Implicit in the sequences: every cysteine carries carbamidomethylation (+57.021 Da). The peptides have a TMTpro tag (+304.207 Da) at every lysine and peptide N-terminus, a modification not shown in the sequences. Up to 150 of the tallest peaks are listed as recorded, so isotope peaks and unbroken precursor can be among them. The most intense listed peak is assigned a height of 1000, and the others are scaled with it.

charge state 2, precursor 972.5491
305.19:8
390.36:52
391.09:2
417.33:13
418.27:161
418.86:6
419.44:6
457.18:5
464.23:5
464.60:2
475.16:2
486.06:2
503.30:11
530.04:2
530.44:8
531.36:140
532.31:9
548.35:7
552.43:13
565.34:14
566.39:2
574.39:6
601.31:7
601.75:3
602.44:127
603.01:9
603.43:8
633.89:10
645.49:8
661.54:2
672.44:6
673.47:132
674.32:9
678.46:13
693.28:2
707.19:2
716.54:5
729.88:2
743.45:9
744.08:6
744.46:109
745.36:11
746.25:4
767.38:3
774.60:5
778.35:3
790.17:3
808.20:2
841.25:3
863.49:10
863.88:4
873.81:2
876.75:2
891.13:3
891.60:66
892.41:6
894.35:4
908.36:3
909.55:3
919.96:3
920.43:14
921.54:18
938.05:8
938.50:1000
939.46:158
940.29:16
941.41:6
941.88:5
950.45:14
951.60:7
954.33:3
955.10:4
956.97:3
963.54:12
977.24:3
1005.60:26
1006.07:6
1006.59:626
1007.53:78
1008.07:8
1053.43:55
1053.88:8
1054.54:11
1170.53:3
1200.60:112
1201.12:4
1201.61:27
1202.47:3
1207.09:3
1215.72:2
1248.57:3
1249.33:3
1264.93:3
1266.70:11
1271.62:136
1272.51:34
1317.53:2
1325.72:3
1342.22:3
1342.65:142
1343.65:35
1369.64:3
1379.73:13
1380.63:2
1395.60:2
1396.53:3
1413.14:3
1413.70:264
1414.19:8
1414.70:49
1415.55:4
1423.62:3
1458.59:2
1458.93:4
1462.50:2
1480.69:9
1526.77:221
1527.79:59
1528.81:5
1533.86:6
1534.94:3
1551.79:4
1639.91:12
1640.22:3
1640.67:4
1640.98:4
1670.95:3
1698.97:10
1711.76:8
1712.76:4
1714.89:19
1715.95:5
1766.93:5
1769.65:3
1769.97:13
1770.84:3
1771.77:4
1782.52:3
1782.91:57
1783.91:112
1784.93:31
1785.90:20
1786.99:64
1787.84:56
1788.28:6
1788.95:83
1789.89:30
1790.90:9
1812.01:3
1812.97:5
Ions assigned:
390.36	a1+
418.27	b1+
531.36	b2+
532.31	b2+ 13C
602.44	b3+
673.47	b4+
674.32	b4+ 13C
744.46	b5+
745.36	b5+ 13C
891.60	b6+
892.41	b6+ 13C
938.50	y8+
939.46	y8+ 13C
1006.59	b7+
1007.53	b7+ 13C
1053.43	y9+
1200.60	y10+
1271.62	y11+
1272.51	y11+ 13C
1342.65	y12+
1343.65	y12+ 13C
1413.70	y13+
1526.77	y14+
1527.79	y14+ 13C
Suggested sequence: LIAAAFDPYLTAFAR
Confidence: secure
Alternative assignments: none
Modified residues: only the fixed ones | Elemental formula: C87[13C]7H143N19[15N]2O23 | Calculated mass: 1943.0841 Da | Mass error: -0.2 ppm | Backbone bonds with an ion: 7 of 14 | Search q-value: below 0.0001

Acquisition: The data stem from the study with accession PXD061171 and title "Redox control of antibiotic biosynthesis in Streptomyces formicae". The sample was obtained from Streptomyces formicae. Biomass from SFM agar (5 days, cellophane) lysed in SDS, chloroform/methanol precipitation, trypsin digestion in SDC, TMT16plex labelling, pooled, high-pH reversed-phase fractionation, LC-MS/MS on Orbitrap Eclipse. Digestion was done with trypsin. For these measurements the instrument was Orbitrap Eclipse and fragmentation was done by CID. Expect fragment mass errors of up to 0.5 m/z.